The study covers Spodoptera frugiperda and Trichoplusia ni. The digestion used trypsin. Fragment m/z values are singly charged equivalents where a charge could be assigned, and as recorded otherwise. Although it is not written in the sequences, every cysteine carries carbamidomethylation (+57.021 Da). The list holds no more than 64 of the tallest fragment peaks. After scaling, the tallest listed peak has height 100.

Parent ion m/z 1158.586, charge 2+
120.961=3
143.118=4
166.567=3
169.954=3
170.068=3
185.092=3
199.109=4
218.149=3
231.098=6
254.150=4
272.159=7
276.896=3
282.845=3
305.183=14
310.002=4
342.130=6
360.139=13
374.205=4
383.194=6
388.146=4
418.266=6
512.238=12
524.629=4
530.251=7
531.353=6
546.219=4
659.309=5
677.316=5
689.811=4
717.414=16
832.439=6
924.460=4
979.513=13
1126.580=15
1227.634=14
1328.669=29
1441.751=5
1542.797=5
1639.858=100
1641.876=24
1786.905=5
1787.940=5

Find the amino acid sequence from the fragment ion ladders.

The neutral mass calculated from the precursor m/z 1158.586 and charge 2+ is 2315.157 Da.

Reading from the C-terminal end, the y series starts at water plus a proton (19.018):
y2 218.149: +199.131 = possibly A + K
y3 305.183: +87.034 = S
y4 418.266: +113.083 = L/I
y5 531.353: +113.087 = L/I
y 717.414: +186.061 = possibly W, or A + D, or E + G
y 832.439: +115.025 = D
y 979.513: +147.074 = F
y 1126.580: +147.067 = F
y 1227.634: +101.054 = T
y 1328.669: +101.035 = T
y 1441.751: +113.082 = L/I
y 1542.797: +101.046 = T
y 1639.858: +97.061 = P
Interval from the last y ion to the full peptide (MH+): 676.31 = a gap (residues unknown)

Here is the b series, read from the N-terminus and starting from a proton (1.007):
b 272.159: +271.152 = a gap (residues unknown)
b 530.251: +258.092 = a mass that would fit E + E
b 677.316: +147.065 = F

That gives {271.152}{258.092}FPTLTTFFD{186.061}LLS{199.131}; these steps do not settle the rest. Each L may be isoleucine.

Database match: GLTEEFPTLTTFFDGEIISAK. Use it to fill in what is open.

271.152 = GLT (calculated 271.153)
258.092 = EE (calculated 258.085)
186.061 = GE (calculated 186.064)
199.131 = AK (calculated 199.132)
Total: 2315.157 Da calculated, 2315.157 Da from the precursor.

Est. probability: 0.99
Peak assignments:
143.118,a2
199.109,PT internal
218.149,y2
231.098,TE internal
254.150,b3-H2O
272.159,b3
305.183,y3
342.130,TEE-H2O internal
360.139,TEE internal
383.194,b4-H2O
418.266,y4
512.238,b5-H2O
530.251,b5
531.353,y5
659.309,b6-H2O
677.316,b6
717.414,y7
832.439,y8
979.513,y9
1126.580,y10
1227.634,y11
1328.669,y12
1441.751,y13
1542.797,y14
1639.858,y15
1786.905,y16